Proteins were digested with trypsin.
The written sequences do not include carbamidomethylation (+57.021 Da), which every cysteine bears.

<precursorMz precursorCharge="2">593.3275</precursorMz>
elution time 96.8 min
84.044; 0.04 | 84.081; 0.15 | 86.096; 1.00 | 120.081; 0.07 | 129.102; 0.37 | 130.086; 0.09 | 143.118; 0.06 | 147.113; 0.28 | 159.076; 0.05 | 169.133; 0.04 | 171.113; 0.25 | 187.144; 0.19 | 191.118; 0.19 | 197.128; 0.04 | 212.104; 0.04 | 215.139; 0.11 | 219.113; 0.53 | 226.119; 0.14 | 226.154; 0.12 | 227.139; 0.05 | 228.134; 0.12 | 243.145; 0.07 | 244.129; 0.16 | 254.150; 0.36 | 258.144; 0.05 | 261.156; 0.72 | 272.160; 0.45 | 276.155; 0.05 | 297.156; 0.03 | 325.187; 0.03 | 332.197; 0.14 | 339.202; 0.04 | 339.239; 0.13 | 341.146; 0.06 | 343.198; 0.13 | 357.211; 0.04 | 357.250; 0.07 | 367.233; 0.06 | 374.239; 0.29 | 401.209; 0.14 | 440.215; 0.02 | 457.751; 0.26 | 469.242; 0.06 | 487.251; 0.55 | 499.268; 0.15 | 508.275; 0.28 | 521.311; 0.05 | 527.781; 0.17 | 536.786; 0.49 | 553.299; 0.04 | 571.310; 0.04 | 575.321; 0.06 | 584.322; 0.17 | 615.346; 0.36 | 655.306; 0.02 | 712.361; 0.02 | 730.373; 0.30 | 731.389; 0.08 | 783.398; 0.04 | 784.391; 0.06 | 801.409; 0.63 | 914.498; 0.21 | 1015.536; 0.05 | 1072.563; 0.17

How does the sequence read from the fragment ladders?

Precursor m/z = 593.3275, charge = 2+, neutral mass = 1184.640 Da.

y ions read from the C-terminal end; the starting point is water plus a proton (19.018):
y1 147.113: +128.095 = K
y2 276.155: +129.042 = E
y4 487.251: +211.096 = tentatively N + P, order unknown
y5 615.346: +128.095 = K
y6 730.373: +115.027 = D
y7 801.409: +71.036 = A
y8 914.498: +113.089 = L/I
y9 1015.536: +101.038 = T
y10 1072.563: +57.027 = G
Last y ion to whole peptide (MH+): 113.08 = L/I

From the N-terminus, the b series, with one proton (1.007) as its origin:
b2 171.113: +170.106 = tentatively A + V, or G + L/I, order unknown
b3 272.160: +101.047 = T
b(n) 571.310: +299.150 = tentatively L/I + W, order unknown

Putting the steps together: LGTLADK[211.096]EK. This is not a full sequence. Mass does not tell L from I, so L stands for either.

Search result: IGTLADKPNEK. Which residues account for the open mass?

Gap 211.096 -> PN (211.096)
Total: 1184.640 Da calculated, 1184.640 Da from the precursor.

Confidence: 99%
Ion assignments: {"147.113": "y1", "276.155": "y2", "487.251": "y4", "615.346": "y5", "730.373": "y6", "801.409": "y7", "401.209": "y7 2+", "914.498": "y8", "457.751": "y8 2+", "1015.536": "y9", "508.275": "y9 2+", "1072.563": "y10", "536.786": "y10 2+", "171.113": "b2", "272.160": "b3", "571.310": "b6", "129.102": "y1-H2O", "130.086": "y1-NH3", "258.144": "y2-H2O", "469.242": "y4-H2O", "712.361": "y6-H2O", "783.398": "y7-H2O", "784.391": "y7-NH3", "499.268": "y9-H2O 2+", "527.781": "y10-H2O 2+", "254.150": "b3-H2O", "367.233": "b4-H2O", "553.299": "b6-H2O", "143.118": "a2", "584.322": "precursor-H2O 2+", "159.076": "int. GT", "187.144": "int. TL-CO", "197.128": "int. TL-H2O", "212.104": "int. PN", "215.139": "int. TL", "226.154": "int. KP", "244.129": "int. DK", "341.146": "int. PNE", "343.198": "int. GTLA", "84.044": "immonium E-H2O", "84.081": "immonium K-NH3", "86.096": "immonium L/I"}